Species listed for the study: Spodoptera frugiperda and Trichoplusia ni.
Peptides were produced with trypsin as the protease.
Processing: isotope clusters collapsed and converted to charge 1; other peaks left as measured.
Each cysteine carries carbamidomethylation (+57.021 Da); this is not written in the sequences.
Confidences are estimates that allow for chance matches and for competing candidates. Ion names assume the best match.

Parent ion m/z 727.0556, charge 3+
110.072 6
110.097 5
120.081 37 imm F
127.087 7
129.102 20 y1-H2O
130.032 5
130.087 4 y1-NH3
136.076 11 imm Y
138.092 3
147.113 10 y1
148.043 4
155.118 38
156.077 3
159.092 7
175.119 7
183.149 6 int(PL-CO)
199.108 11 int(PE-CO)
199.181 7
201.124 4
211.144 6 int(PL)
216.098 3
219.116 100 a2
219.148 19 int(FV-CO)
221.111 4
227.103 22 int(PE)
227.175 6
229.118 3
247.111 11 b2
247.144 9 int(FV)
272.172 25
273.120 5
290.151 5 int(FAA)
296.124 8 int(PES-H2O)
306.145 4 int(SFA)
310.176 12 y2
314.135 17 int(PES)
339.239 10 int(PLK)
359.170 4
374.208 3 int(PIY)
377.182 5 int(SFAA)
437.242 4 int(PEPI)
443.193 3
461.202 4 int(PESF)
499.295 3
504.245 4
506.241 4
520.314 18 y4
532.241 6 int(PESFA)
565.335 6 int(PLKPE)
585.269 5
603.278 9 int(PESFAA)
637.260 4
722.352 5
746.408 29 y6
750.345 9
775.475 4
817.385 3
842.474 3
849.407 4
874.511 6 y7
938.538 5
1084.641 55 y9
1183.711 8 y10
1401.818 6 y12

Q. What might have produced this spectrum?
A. M[+15.9949]VPESFAAFVPLKPEPIYK (confidence 99%)

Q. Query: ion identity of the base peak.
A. The signal at m/z 219.116 is annotated a2: the first 2 residues (MV), charge 1+, minus CO.